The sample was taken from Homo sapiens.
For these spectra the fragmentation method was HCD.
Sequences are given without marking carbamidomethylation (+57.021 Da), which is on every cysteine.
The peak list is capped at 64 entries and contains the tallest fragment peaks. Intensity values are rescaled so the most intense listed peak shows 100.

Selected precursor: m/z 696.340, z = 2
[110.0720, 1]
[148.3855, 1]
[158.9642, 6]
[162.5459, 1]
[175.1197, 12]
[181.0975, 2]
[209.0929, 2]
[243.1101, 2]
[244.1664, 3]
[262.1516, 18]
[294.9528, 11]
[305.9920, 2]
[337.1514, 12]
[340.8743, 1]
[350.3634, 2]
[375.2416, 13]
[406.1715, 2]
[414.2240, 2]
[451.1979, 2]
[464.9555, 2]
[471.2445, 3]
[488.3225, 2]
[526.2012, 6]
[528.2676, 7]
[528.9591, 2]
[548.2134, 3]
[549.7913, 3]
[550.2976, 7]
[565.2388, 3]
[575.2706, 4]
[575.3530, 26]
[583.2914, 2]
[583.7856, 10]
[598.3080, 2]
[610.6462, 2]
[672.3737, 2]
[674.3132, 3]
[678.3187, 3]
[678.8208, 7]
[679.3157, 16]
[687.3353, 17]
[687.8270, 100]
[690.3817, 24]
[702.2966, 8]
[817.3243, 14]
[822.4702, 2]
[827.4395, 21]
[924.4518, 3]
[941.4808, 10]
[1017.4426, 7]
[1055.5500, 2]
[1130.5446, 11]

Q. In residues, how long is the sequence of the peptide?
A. Number of residues: 12.

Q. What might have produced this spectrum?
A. {"(pyro)-QPQNNHDSLLSR": "99%"}

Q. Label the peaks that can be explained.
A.
m/z 110.0720: immonium H
m/z 175.1197: y1+
m/z 181.0975: a2+
m/z 209.0929: b2+
m/z 243.1101: int. QN
m/z 262.1516: y2+
m/z 337.1514: b3+
m/z 375.2416: y3+
m/z 414.2240: y7++
m/z 451.1979: b4+
m/z 471.2445: y8++
m/z 488.3225: y4+
m/z 528.2676: y9++
m/z 548.2134: b5-NH3+
m/z 565.2388: b5+
m/z 575.3530: y5+
m/z 583.2914: y10-H2O++
m/z 583.7856: y10-NH3++
m/z 672.3737: y6-H2O+
m/z 687.3353: precursor-H2O++
m/z 687.8270: precursor-NH3++
m/z 690.3817: y6+
m/z 702.2966: b6+
m/z 817.3243: b7+
m/z 827.4395: y7+
m/z 924.4518: y8-NH3+
m/z 941.4808: y8+
m/z 1017.4426: b9+